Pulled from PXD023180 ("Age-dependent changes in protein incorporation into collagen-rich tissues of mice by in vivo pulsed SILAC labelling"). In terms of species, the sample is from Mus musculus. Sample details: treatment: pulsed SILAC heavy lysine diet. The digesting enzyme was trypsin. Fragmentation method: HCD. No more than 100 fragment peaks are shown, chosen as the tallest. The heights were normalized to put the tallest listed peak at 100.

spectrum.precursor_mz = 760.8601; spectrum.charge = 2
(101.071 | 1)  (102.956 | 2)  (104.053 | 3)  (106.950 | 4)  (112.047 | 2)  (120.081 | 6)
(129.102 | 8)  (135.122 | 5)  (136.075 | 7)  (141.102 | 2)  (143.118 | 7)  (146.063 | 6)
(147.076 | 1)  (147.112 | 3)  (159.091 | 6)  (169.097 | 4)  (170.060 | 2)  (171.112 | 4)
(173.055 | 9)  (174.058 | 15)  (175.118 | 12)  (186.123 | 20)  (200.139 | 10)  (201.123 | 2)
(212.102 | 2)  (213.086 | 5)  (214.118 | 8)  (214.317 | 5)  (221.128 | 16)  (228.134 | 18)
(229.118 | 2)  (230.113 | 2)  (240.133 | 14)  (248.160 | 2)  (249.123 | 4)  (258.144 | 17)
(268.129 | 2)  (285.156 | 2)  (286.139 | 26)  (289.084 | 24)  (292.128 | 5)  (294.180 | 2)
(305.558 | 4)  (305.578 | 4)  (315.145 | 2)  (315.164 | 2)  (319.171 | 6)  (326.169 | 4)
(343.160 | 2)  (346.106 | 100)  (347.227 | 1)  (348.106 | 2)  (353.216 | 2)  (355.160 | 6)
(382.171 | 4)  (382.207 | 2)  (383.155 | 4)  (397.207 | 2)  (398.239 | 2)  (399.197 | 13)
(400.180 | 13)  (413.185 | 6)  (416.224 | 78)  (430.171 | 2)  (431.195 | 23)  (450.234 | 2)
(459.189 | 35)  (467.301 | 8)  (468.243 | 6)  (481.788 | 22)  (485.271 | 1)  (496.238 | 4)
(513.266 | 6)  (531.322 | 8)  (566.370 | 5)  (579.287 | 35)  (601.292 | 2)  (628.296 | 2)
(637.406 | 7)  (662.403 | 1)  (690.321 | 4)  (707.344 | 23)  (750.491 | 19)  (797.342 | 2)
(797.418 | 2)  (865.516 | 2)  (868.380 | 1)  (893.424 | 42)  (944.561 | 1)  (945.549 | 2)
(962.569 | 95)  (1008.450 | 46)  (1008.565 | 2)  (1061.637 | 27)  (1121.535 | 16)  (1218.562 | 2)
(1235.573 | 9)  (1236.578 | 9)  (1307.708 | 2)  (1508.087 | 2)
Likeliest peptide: DGLNLDWQYPGSR, probability 0.99
Mods: none
Calculated monoisotopic mass: 1519.7056 Da
Mass error: +0.1 ppm
Bonds covered: 10 of 12
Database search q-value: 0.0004
Cleavage: one end was not made by the enzyme
Order taken from the database: D1-G2, G11-S12
Fragment ions:
101.071	Imm-Q
136.075	Imm-Y
159.091	Imm-W
173.055	b2+
175.118	y1+
258.144	a3+
268.129	b3-H2O+
285.156	int GLN
286.139	b3+
319.171	y3+
343.160	int NLD
382.171	b4-H2O+
383.155	b4-NH3+
398.239	int GLNL
399.197	y4-NH3+
400.180	b4+
416.224	y4+
430.171	int DWQ
485.271	a5+
496.238	b5-NH3+
513.266	b5+
579.287	y5+
628.296	b6+
690.321	y6-NH3+
707.344	y6+
797.342	b7-NH3+
893.424	y7+
1008.450	y8+
1121.535	y9+
1235.573	y10+
1236.578	y10+ M+1